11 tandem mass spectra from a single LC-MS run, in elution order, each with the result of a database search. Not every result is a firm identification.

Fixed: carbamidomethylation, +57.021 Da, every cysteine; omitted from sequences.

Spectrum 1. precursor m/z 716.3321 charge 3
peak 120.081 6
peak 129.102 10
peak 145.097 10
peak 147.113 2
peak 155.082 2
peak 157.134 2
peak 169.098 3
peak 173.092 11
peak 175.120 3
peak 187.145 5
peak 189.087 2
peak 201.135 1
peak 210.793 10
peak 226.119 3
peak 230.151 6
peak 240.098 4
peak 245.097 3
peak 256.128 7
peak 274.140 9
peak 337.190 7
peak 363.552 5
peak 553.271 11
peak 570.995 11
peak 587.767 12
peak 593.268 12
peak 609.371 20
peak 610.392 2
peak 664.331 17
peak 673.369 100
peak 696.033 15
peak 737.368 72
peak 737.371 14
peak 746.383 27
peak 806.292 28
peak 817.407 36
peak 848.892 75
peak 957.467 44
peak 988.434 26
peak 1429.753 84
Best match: TATITKEGCDDAFPM[Oxidation]KAM[Oxidation]K (high, 90%)
Explained peaks:
- 120.081: imm F
- 129.102: y(1)-H2O
- 145.097: a(2)
- 147.113: y(1)
- 155.082: b(2)-H2O
- 173.092: b(2)
- 230.151: y(2)-CH4SO
- 256.128: b(3)-H2O
- 274.140: b(3)
- 593.268: y(10)^2
- 673.369: y(6)-CH4SO
- 737.368: y(6)

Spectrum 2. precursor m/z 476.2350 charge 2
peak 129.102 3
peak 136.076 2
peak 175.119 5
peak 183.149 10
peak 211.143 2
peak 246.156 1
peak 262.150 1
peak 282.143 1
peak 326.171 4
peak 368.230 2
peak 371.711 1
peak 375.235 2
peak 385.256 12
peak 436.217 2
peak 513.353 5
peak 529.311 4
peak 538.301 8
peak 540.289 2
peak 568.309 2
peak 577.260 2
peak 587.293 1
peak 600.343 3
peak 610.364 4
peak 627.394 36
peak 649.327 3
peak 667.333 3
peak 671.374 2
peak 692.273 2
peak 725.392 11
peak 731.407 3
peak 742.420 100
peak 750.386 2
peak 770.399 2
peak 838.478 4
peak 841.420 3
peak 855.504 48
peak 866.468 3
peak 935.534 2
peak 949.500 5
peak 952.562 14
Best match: unknown

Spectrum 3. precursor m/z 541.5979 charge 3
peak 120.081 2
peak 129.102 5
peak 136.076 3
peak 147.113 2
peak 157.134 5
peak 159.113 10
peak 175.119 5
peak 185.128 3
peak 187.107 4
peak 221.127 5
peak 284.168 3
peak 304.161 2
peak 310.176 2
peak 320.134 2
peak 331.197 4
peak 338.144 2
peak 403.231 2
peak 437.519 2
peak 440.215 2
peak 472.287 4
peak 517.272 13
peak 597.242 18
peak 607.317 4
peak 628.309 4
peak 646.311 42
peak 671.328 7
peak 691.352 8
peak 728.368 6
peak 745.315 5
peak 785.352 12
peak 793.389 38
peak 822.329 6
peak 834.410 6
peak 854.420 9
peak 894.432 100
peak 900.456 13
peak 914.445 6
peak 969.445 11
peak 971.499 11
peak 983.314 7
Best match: KM[Oxidation]QLENTQTTQER (very low, 35%)
Explained peaks:
- 175.119: y(1)
- 304.161: y(2)
- 517.272: b(4)
- 628.309: b(5)-H2O
- 646.311: b(5)

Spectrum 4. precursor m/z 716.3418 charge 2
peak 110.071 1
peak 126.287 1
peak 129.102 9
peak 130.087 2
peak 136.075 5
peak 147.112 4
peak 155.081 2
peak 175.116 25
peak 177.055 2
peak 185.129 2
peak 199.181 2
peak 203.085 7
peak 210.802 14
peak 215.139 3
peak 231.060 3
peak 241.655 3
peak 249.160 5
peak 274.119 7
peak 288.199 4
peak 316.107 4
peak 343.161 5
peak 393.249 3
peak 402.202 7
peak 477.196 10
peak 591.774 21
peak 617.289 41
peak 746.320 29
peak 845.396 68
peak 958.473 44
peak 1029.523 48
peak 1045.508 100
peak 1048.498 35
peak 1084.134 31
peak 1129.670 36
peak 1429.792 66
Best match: no confident match

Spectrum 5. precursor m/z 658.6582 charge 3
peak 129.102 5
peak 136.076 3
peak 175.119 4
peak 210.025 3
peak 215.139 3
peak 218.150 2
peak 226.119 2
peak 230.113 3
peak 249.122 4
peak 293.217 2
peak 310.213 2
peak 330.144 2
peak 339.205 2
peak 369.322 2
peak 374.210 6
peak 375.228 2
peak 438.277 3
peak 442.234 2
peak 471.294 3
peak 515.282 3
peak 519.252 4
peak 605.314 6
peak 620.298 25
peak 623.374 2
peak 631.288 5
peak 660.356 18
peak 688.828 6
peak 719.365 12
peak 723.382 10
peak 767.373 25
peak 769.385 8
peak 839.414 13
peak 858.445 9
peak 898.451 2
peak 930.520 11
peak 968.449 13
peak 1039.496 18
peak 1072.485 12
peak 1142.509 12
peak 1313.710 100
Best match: SVVYHPDESQLVTAGTDR (high, 90%)
Explained peaks:
- 136.076: imm Y
- 175.119: y(1)
- 519.252: y(5)
- 620.298: y(6)
- 719.365: y(7)
- 1142.509: b(10)

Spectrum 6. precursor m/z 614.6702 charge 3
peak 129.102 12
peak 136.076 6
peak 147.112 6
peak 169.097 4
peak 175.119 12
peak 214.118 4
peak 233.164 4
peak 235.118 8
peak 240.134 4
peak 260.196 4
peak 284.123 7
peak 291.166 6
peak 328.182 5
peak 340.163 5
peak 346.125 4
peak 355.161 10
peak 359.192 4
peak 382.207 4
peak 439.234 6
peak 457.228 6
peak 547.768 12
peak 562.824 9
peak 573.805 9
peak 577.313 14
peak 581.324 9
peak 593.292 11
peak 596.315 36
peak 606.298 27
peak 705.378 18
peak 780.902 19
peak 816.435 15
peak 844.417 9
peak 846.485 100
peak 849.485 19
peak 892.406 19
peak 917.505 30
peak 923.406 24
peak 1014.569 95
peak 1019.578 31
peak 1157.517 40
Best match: LPADAVNLNTKVESVSGK (high, 90%)
Explained peaks:
- 129.102: y(1)-H2O
- 147.112: y(1)
- 291.166: y(3)
- 581.324: y(11)^2
- 606.298: y(6)
- 705.378: y(7)
- 780.902: y(15)^2
- 816.435: y(16)^2
- 917.505: y(9)-NH3

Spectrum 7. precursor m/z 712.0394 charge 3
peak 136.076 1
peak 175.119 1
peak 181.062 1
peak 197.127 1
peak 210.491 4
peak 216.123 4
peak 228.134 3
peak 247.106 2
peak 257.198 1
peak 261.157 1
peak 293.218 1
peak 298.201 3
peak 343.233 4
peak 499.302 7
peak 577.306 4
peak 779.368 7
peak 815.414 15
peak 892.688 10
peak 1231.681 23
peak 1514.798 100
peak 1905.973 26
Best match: none found

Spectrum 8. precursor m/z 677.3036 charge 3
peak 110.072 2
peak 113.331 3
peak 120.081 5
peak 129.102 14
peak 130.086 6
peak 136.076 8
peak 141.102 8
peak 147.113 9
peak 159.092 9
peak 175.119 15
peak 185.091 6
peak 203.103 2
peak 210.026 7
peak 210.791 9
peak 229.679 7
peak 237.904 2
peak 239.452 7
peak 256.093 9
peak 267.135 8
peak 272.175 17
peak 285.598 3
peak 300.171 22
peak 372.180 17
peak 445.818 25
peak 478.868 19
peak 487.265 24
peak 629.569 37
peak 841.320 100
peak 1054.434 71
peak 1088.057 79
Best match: unidentified

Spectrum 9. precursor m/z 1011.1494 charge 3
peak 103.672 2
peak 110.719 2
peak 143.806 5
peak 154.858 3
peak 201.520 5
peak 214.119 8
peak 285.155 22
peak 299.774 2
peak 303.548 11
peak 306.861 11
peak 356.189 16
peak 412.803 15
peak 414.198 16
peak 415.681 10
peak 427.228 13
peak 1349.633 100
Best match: AAAAAAPGGGAEYLELPCDHFSAYGGEHLK via the M+1 peak (low, 50%) / AAAAAASHNARAALM[Oxidation]EEHGERGTPWFHR (very low, 10%)
Different peptides fit this precursor.
Explained peaks, assuming the first:
- 214.119: b(3)
- 285.155: b(4)
- 356.189: b(5)
- 427.228: b(6)

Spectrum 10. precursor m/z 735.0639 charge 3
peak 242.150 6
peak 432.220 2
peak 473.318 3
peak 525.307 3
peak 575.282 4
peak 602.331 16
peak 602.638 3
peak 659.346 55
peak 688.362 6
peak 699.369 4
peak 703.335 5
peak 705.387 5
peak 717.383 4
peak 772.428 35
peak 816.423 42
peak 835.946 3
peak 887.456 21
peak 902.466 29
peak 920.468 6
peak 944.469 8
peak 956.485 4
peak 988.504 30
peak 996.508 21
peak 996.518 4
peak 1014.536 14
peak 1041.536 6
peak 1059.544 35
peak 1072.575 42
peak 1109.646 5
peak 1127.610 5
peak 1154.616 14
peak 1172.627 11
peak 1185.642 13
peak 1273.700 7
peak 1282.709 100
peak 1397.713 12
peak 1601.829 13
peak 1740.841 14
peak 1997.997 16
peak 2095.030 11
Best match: unassigned

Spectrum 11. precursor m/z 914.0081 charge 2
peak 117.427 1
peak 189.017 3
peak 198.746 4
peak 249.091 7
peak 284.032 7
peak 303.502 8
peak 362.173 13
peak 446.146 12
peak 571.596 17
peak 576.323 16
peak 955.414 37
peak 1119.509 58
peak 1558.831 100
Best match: unknown

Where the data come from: This one is from Chlamydomonas reinhardtii. Recorded for this sample: material: cells, membrane-enriched pellet; treatment: control (UV-B blocked); time: 16 h; medium: High Salt Medium. Protease for the digest: trypsin. MS instrument: Q Exactive HF.